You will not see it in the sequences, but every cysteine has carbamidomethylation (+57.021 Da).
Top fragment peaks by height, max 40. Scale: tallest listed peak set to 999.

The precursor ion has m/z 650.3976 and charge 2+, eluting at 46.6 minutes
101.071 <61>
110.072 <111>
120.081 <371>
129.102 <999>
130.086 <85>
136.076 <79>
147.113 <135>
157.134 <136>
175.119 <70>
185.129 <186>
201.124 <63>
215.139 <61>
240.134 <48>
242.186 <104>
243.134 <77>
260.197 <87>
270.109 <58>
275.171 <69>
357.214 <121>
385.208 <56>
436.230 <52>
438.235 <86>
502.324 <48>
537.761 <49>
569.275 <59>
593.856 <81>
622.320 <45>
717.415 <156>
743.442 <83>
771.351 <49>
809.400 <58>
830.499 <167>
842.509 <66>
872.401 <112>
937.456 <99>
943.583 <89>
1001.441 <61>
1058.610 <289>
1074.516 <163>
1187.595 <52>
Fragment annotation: 147.11: y1; 260.20: y2; 502.32: y4; 717.42: y6; 830.50: y7; 943.58: y8; 1058.61: y9; 593.86: y10(2+); 242.19: b2; 357.21: b3; 129.10: y1-18; 130.09: y1-17; 101.07: Q immonium
Candidates, best first:
1. LKDILSQLEIK (firm)
PTMs: none
Formula: C59H106N14O18
Monoisotopic mass: 1298.7810 Da
Intensity explained: 50%
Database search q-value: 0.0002
Probable second peptide in the scan: LALETAMMYGAK, 2+, precursor 649.83. Ions: 185.13: b2; 275.17: y3; 438.24: y4; 569.28: y5; 771.35: y7; 872.40: y8; 1001.44: y9

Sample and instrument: Proteolytic enzyme: trypsin. What were the spectra measured on? Q Exactive HF-X.